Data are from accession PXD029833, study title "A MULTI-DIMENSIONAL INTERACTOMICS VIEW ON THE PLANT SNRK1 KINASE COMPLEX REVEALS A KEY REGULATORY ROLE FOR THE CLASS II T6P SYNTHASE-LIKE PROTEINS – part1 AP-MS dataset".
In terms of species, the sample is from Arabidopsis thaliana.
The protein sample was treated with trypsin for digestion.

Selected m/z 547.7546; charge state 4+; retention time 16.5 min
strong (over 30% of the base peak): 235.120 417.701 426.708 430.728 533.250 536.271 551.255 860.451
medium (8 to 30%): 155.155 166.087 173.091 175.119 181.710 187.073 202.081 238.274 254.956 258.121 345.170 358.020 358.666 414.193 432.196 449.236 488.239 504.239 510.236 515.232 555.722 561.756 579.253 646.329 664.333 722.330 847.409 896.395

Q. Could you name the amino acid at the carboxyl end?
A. It is arginine (R).

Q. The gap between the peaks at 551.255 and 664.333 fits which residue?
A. Between the peaks lies a gap of 113.078, matching leucine or isoleucine (L/I), for which the residue mass is 113.084.

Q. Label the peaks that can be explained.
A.
mz,ion
175.119,y1 +R
449.236,y3 +HH
536.271,y4 +S
860.451,y7 +PNL
430.728,y7 2+
488.239,y8 2+ +D
561.756,y9 2+ +M(+15.99)
235.120,b2 +HP
551.255,b5 +QST
664.333,b6 +L
345.170,b3-H2O
432.196,b4-H2O
533.250,b5-H2O
646.329,b6-H2O
847.409,b8-H2O
202.081,internal-SN

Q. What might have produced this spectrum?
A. HPQSTLSNSNM(+15.99)DPNLSHHR, very strong

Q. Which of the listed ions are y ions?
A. y1, y3, y4, y7, y8 and y9.

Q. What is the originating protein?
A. UTP:RNA uridylyltransferase 1 (URT1, O64642), residues 189 to 207; the same sequence is also encoded elsewhere (other genes: 3).

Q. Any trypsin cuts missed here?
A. None.